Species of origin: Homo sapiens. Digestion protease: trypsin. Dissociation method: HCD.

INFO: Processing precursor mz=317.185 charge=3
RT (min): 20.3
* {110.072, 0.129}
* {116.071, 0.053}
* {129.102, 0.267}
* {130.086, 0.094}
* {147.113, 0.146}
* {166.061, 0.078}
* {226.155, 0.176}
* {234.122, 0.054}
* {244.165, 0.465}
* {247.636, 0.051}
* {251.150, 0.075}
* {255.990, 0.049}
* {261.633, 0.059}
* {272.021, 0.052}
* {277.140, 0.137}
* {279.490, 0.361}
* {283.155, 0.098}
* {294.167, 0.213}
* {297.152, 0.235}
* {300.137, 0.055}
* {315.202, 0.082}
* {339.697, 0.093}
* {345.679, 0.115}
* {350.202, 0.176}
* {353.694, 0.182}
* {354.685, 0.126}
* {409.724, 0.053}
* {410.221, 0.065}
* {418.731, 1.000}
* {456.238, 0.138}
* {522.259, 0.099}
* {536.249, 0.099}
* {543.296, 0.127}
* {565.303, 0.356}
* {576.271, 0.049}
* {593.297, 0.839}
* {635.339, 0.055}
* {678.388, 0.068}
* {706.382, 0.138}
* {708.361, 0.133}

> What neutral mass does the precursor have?
The value is 948.533 Da, the product of (m/z − 1.00728) and 3.

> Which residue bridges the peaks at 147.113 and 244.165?
The distance between the peaks is 97.052, which fits the residue mass of proline (P), 97.053.

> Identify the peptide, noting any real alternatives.
#1 IHRPMAPK: confident

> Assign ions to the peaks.
mz,ion
110.07,immonium H
129.10,y_1-H2O
130.09,y_1-NH3
147.11,y_1
226.16,y_2-H2O
244.17,y_2
251.15,b_2
279.49,y_7³⁺
300.14,int PMA
315.20,y_3
350.20,y_6²⁺
353.69,b_6²⁺
410.22,y_7-NH3²⁺
418.73,y_7²⁺
456.24,int RPMA
522.26,int HRPM
543.30,y_5
635.34,b_5
678.39,a_6
706.38,b_6